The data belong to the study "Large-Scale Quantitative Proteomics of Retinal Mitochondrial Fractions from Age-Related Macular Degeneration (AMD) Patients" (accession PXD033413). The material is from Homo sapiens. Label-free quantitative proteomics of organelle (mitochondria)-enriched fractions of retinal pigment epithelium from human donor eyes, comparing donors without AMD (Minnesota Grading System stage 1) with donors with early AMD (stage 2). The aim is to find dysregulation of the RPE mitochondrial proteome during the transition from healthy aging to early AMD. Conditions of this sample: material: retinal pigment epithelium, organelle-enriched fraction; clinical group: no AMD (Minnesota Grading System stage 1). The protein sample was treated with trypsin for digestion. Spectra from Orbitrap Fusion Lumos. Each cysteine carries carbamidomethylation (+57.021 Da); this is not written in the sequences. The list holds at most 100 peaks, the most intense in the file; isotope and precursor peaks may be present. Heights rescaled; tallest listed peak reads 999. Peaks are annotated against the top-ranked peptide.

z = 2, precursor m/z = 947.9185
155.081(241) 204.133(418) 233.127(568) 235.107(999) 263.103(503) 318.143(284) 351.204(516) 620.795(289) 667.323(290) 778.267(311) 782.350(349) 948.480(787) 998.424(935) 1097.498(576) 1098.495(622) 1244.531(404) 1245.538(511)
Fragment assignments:
- y2, 204.133
- y3, 351.204
- y6, 667.323
- y7, 782.350
- y9, 998.424
- y10, 1097.498
- b2, 263.103
- a2, 235.107
- int(GP), 155.081
- int(GPY), 318.143
- y10 iso1, 1098.495
Peptide matches: {"DFAGPYFVSEDNMAFGK": "high"}
Formula: C87H119N19O27S
Calculated mass: 1893.8244 Da
Intensity explained: 67%
Bond coverage: 7 of 16
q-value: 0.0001
Source protein: Transmembrane protein 222 (TMEM222, Q9H0R3)
Protein positions: 85-101
Measured neutral mass: 1893.822 Da